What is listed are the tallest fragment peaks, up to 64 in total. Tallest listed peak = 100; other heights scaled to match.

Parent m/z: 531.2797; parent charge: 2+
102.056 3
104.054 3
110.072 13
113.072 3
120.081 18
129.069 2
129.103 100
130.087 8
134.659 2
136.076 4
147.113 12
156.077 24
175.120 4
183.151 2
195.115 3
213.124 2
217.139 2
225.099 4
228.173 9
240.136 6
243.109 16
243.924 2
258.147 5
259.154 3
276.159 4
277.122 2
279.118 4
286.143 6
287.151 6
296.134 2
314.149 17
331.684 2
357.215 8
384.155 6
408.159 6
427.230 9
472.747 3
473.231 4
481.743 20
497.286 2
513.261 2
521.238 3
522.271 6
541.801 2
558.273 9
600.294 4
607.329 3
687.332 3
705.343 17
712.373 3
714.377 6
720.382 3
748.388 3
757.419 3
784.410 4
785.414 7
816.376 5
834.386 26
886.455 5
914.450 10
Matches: {"VKEFMIASH": "99%"}
Chemical formula: C48H76N12O13S | Monoisotopic mass: 1060.5376 Da | Error: +6.9 ppm | Cleavages seen: 8 of 8 | Source protein: Nicotinate-nucleotide--dimethylbenzimidazole phosphoribosyltransferase (cobT, A0A1M6EZJ1) | Position in protein: 280-288 | Precursor neutral mass: 1060.545 Da | Peptide ends: one end was not made by the enzyme | Residues the ladder does not order: none
Peak annotations:
102.056 3 imm. E
104.054 3 imm. M
110.072 13 imm. H
113.072 3 unknown
120.081 18 imm. F
129.069 2 unknown
129.103 100 unknown
130.087 8 unknown
134.659 2 unknown
136.076 4 unknown
147.113 12 unknown
156.077 24 y1
175.120 4 unknown
183.151 2 unknown
195.115 3 unknown
213.124 2 unknown
217.139 2 unknown
225.099 4 y2-H2O
228.173 9 b2
240.136 6 internal KE-H2O
243.109 16 y2
243.924 2 unknown
258.147 5 internal KE
259.154 3 unknown
276.159 4 unknown
277.122 2 internal EF
279.118 4 internal FM
286.143 6 unknown
287.151 6 unknown
296.134 2 y3-H2O
314.149 17 y3
331.684 2 unknown
357.215 8 b3
384.155 6 unknown
408.159 6 internal EFM
427.230 9 y4
472.747 3 unknown
473.231 4 y8-NH3²⁺
481.743 20 y8²⁺
497.286 2 unknown
513.261 2 unknown
521.238 3 unknown
522.271 6 precursor-H2O²⁺
541.801 2 unknown
558.273 9 y5
600.294 4 unknown
607.329 3 unknown
687.332 3 y6-H2O
705.343 17 y6
712.373 3 unknown
714.377 6 unknown
720.382 3 unknown
748.388 3 unknown
757.419 3 unknown
784.410 4 unknown
785.414 7 unknown
816.376 5 y7-H2O
834.386 26 y7
886.455 5 unknown
914.450 10 unknown

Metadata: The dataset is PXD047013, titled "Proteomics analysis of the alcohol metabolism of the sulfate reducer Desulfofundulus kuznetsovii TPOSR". Species sampled: Desulfofundulus sp. TPOSR. Recorded for this sample: strain: TPOSR (DSM 110707); genome: GCF_011393055.1; material: cells; treatment: lactate (20 mM) as electron donor; time: mid-exponential phase. Protein digestion was performed with trypsin. MS/MS on Orbitrap Exploris 480, fragmentation by HCD.